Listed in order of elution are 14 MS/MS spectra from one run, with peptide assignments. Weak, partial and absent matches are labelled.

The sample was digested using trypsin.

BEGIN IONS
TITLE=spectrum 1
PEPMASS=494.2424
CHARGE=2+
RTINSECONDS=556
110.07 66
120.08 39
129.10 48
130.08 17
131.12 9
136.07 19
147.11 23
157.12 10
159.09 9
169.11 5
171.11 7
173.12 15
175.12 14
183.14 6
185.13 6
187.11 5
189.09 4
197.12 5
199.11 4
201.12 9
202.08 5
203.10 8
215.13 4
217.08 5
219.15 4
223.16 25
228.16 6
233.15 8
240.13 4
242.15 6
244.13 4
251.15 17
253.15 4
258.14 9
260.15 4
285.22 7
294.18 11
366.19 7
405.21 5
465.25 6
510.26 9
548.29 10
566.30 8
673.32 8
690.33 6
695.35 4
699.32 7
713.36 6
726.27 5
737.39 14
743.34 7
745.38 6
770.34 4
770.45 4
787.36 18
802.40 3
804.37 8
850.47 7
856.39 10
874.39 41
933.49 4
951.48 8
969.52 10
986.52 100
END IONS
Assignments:
F immonium 120.08
Y immonium 136.07
y1 147.11
y2 294.18
y3-H2O 405.21
y4 510.26
y5 673.32
y6-NH3 770.34
y6 787.36
y7-H2O 856.39
y7 874.39
ID: ISNYSEFK, 0.99
PTMs: none
Elemental formula: C45H66N10O15
Error: -0.7 ppm
Peptide ends: one end was not made by the enzyme
Order taken from the database: S5-E6

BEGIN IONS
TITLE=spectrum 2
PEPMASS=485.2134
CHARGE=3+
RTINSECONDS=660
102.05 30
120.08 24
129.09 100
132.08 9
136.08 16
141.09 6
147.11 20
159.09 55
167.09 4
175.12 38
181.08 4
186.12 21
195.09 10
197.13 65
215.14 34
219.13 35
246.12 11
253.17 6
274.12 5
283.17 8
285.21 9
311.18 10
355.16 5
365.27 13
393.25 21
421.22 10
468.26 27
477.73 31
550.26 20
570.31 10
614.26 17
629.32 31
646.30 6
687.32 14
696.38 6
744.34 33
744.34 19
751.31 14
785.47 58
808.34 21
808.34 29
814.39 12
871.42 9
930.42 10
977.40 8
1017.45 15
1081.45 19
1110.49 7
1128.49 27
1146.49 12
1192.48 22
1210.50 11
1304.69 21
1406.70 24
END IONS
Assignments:
a1 102.05
Y immonium 136.08
W immonium 159.09
y1 175.12
a2 215.14
y3-CH4SO 421.22
y4-CH4SO 550.26
y4 614.26
y5-CH4SO 687.32
y6-CH4SO 744.34
y5 751.31
y6 808.34
y7-CH4SO 930.42
y7-NH3 977.40
y8-CH4SO 1017.45
y8 1081.45
y9-CH4SO 1146.49
y9-H2O 1192.48
y9 1210.50
ID: EIESWGHEYM[Oxidation]R isolated at M+1, 0.99
PTMs: oxidation on M10
Elemental formula: C63H89N17O21S
Order taken from the database: E1-I2, S4-W5, E8-M10

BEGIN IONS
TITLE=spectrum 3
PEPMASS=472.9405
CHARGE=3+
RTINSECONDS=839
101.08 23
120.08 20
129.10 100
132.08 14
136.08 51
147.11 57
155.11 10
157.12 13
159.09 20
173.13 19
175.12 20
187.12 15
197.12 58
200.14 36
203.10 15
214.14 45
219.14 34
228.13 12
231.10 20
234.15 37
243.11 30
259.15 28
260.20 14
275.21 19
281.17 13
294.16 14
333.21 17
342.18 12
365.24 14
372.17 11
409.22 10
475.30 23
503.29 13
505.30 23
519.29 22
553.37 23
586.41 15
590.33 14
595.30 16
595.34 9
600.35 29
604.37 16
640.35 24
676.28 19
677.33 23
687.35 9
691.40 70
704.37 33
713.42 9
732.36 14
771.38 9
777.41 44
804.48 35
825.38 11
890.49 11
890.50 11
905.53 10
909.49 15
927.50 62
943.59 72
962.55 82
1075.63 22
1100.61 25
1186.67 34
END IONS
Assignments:
y1 175.12
a2 200.14
b2 228.13
y4 503.29
y5 640.35
y6 777.41
y7 890.49
ID: NISPLIHHITNR isolated at M+2, 0.75

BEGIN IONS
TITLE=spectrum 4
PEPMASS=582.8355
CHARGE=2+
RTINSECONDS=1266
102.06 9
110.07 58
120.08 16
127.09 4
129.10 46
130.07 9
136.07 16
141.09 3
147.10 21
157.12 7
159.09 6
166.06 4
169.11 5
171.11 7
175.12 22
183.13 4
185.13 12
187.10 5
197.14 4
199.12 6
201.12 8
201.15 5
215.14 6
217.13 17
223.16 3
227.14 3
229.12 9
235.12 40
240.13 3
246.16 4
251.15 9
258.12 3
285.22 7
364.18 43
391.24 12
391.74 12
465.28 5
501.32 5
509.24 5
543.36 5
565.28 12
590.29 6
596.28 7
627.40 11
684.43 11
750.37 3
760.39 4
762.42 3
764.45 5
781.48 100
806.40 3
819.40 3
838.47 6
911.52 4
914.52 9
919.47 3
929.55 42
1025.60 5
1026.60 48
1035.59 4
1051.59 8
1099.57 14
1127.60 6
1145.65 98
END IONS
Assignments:
E immonium 102.06
H immonium 110.07
a2 223.16
b2 251.15
b4 509.24
y5 543.36
b7 806.40
y8 914.52
b8 919.47
y9 1051.59
ID: LHEELPSLVK, 0.45

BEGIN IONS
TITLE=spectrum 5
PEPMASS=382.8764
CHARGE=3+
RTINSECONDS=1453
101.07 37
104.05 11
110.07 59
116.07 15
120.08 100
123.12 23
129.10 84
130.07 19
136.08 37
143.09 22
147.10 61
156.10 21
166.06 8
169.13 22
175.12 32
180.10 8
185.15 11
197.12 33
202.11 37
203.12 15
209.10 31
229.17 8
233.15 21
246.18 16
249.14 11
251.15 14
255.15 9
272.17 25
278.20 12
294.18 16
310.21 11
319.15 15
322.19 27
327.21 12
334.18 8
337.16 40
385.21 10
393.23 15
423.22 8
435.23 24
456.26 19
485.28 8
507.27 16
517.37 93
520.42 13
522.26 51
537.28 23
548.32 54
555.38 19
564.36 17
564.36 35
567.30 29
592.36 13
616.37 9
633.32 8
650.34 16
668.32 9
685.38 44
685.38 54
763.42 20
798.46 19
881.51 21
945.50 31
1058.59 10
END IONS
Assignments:
M immonium 104.05
H immonium 110.07
Y immonium 136.08
y1 175.12
y2-NH3 255.15
y2 272.17
y3 435.23
y4 548.32
y5 685.38
y6 798.46
y7 945.50
y8 1058.59
ID: SLM[Oxidation]LHLYPR isolated at M+1, 0.99
PTMs: oxidation on M3
Elemental formula: C52H84N14O13S
Order taken from the database: none

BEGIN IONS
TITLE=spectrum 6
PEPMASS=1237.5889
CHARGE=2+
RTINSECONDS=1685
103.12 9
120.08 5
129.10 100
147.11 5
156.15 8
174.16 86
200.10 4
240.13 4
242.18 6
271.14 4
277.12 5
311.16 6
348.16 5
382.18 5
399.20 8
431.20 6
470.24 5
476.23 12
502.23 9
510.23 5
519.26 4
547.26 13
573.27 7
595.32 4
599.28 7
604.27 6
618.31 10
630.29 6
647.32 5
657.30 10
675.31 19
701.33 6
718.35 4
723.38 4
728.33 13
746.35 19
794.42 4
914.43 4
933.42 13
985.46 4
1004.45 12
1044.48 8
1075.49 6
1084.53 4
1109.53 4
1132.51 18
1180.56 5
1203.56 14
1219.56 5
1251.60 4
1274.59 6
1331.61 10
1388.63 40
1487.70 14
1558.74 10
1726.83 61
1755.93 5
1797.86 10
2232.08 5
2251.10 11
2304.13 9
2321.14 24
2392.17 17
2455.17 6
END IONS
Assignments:
F immonium 120.08
y1-H2O 129.10
int(AGA) 200.10
int(AGAA) 271.14
b3 348.16
b7 604.27
y6 618.31
a8 647.32
b8-H2O 657.30
b8 675.31
a9 718.35
b9-H2O 728.33
b9 746.35
b11 914.43
y9 933.42
y10 1004.45
y11 1075.49
b13 1084.53
y12 1132.51
y13 1203.56
y14 1274.59
y15 1331.61
y16 1388.63
y17 1487.70
y18 1558.74
y20 1726.83
y21 1797.86
ID: FEAGAAGAAPAAVGGAAGAAGEEAAAEEK isolated at M+2, 0.99
PTMs: none
Elemental formula: C104H162N30O40
Order taken from the database: F1-A3, G4-G7, P10-A11, G21-E23, A24-K29

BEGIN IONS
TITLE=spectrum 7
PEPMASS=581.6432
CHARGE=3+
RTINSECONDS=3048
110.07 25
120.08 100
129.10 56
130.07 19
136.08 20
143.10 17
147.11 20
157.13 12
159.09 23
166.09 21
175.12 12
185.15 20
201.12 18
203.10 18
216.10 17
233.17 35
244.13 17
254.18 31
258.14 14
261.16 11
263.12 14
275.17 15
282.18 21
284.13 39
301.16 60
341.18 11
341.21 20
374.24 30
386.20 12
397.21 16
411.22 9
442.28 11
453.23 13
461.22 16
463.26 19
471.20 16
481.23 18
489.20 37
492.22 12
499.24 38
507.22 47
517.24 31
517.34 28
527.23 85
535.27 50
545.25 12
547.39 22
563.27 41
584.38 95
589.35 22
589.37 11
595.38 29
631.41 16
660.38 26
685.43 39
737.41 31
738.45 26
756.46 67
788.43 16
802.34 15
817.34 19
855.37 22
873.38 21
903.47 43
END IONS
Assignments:
y1 147.11
W immonium 159.09
b2 216.10
y2-NH3 258.14
y2 275.17
y3 374.24
b4 386.20
y5 584.38
y6 685.43
y7-H2O 738.45
y7 756.46
b7 802.34
b8-H2O 855.37
b8 873.38
ID: TNGLWDDAIATPIVQK isolated at M+1, 0.99
PTMs: none
Elemental formula: C78H124N20O25
Order taken from the database: T1-N2, G3-L4, W5-D7, P12-I13

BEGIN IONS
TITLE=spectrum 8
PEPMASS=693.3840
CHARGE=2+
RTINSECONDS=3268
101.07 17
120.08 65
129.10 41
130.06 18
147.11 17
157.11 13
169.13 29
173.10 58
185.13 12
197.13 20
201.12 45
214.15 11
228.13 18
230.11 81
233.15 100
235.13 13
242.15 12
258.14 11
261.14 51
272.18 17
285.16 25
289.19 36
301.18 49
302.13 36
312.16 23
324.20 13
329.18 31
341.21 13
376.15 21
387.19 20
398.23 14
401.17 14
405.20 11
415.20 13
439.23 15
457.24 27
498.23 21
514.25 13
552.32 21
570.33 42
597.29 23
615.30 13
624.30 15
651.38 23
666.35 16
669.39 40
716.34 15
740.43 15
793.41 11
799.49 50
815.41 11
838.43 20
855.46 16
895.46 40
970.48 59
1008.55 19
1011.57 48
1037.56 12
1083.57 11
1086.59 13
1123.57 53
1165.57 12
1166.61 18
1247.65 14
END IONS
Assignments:
F immonium 120.08
y1 147.11
y7 799.49
y9 1011.57
ID: FLNPDPLLLTDK, 0.50

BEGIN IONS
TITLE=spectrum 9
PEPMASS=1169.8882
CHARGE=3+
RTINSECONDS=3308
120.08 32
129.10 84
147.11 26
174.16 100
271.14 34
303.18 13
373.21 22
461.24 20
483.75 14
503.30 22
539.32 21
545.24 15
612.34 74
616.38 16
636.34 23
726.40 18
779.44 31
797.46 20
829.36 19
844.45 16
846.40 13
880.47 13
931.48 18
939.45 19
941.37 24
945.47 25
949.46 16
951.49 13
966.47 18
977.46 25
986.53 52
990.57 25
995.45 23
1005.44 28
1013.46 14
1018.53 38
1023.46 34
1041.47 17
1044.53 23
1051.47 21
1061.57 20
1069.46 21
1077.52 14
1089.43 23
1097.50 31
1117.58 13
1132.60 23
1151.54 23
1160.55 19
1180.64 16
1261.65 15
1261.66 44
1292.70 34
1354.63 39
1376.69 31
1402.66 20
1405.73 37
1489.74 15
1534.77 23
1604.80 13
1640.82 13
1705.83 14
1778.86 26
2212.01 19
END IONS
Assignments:
F immonium 120.08
y1-H2O 129.10
y1 147.11
b5 545.24
b8-NH3 829.36
b8 846.40
b9 945.47
y9 1018.53
b10 1044.53
y10 1117.58
y12 1261.66
y13 1376.69
b14 1402.66
y14 1489.74
y15 1604.80
y16 1705.83
ID: FPGNESLTVVEGGDFSYTDLDGSVSSHQGLYVK isolated at M+3, 0.90
PTMs: none
Elemental formula: C155H230N38O55
Order taken from the database: F1-E5, S6-T8, E11-D14, F15-Y17, G22-S23, S25-V32

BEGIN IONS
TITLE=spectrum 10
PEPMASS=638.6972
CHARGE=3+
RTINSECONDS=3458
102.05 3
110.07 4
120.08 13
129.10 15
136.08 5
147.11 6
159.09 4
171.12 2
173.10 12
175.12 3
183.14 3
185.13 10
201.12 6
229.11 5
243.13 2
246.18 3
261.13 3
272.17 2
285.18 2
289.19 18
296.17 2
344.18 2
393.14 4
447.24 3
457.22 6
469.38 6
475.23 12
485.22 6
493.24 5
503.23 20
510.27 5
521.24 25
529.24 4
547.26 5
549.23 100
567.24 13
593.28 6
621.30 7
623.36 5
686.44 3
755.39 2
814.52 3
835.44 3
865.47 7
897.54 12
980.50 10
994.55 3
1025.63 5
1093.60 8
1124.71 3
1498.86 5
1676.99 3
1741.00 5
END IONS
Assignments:
y1 147.11
y2 246.18
y8 897.54
y9 1025.63
y10 1124.71
y13 1498.86
y15-CH4SO 1676.99
y15 1741.00
ID: TAEIM[Oxidation]NLVKPIIDNVVK isolated at M+1, 0.90
PTMs: oxidation on M5
Elemental formula: C85H149N21O26S
Order taken from the database: T1-A2, E3-I4, M5-L7, P10-V15

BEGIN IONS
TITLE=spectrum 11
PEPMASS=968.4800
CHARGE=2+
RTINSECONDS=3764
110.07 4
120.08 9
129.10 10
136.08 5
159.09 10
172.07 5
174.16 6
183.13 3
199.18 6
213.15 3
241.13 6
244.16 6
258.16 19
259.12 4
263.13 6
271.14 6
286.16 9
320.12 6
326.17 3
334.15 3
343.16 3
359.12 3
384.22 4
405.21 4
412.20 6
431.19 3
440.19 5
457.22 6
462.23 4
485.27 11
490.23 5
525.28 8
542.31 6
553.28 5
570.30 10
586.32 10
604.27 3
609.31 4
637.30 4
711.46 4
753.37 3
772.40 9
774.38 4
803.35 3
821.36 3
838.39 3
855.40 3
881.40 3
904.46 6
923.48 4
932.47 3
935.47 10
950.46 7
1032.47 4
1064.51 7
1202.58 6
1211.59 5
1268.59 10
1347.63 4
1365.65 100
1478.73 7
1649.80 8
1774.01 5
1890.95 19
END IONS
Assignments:
F immonium 120.08
y1-H2O 129.10
Y immonium 136.08
W immonium 159.09
int(GN) 172.07
a2 258.16
int(VGN) 271.14
b2 286.16
int(TGPS) 343.16
int(VGNL) 384.22
int(PGFE) 431.19
b4-NH3 440.19
b4 457.22
y5 485.27
b5-NH3 553.28
b5 570.30
y6 586.32
y7 772.40
y8 935.47
y9 1064.51
y10 1211.59
y11 1268.59
y12-H2O 1347.63
y12 1365.65
y13 1478.73
y15 1649.80
ID: WVGNLPGFEYWTGPSPK isolated at M+1, 0.99
PTMs: none
Elemental formula: C94H127N21O24
Order taken from the database: W1-V2, G3-N4, G13-K17

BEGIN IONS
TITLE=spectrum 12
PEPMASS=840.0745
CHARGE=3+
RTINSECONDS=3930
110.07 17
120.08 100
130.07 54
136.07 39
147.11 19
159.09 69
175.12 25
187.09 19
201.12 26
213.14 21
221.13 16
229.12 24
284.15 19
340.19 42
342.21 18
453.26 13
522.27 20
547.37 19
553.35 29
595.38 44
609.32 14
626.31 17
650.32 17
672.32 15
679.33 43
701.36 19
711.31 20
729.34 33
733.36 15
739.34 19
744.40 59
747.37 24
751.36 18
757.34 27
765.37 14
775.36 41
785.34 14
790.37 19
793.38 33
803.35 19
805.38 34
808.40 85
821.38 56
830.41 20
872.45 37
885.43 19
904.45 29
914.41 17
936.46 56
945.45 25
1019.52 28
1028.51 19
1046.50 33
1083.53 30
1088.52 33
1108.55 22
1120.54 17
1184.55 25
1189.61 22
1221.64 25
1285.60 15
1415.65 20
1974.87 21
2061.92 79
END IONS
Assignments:
F immonium 120.08
W immonium 159.09
y1 175.12
b3 340.19
b4 453.26
y4 522.27
y5 650.32
y6-H2O 733.36
y7 808.40
y8-CH4SO 872.45
y8 936.46
b8 945.45
y9-CH4SO 1019.52
b9-H2O 1028.51
b9 1046.50
y9 1083.53
y10 1184.55
y11 1285.60
ID: PELITFEDTWTTFQGTQTM[Oxidation]VR isolated at M+1, 0.99
PTMs: oxidation on M19
Elemental formula: C112H169N27O37S
Order taken from the database: P1-L3, T5-D8, G15-T16, T18-V20

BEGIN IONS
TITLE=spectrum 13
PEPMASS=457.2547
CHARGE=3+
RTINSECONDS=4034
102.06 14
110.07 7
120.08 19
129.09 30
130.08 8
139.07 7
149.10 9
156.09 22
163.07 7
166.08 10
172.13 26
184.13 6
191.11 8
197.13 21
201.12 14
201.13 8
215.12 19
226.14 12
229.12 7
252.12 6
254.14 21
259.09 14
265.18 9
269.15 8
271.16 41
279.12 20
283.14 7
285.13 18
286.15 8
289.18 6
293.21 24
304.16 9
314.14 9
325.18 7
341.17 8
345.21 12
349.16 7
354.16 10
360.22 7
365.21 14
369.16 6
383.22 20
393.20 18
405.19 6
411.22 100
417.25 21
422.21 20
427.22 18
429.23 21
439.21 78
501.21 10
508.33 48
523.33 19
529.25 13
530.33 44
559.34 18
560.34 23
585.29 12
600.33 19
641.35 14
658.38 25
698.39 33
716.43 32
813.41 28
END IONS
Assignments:
y2-H2O 286.15
y2 304.16
y3 417.25
y11++ 641.35
ID: STAKPQPIELER isolated at M+1, 0.30

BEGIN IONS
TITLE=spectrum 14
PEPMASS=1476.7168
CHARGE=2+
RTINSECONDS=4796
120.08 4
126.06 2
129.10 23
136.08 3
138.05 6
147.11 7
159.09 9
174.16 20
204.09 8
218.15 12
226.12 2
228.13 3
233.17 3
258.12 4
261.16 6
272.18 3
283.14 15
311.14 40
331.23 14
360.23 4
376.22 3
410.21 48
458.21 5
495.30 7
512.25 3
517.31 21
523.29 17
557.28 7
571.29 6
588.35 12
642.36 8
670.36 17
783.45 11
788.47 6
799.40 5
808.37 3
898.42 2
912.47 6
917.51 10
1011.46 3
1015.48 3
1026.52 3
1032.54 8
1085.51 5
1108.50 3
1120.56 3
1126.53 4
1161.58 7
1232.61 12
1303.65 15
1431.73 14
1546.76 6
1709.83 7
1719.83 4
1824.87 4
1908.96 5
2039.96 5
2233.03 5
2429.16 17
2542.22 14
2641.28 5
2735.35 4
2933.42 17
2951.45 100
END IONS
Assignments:
F immonium 120.08
y1-H2O 129.10
Y immonium 136.08
y1 147.11
W immonium 159.09
y2 218.15
int(IF-CO) 233.17
int(AW) 258.12
int(IF) 261.16
a2 283.14
b2 311.14
y3 331.23
int(VIF) 360.23
int(YVI) 376.22
b3 410.21
a4 495.30
y4 517.31
b4 523.29
y5 588.35
a5 642.36
b5 670.36
b6 783.45
y7 788.47
y8 917.51
y18-H2O++ 1011.46
b8 1026.52
y9 1032.54
y10 1161.58
y11 1232.61
y12 1303.65
y13 1431.73
y14 1546.76
y15 1709.83
b14 1719.83
y16 1824.87
y18 2039.96
b19-H2O 2233.03
y21 2429.16
y22 2542.22
y23 2641.28
precursor 2951.45
ID: FYVIFLENTDYDKAAEDESLAWLAK isolated at M+1, 0.99
PTMs: none
Elemental formula: C138H199N29O43
Order taken from the database: F1-Y2, S19-L20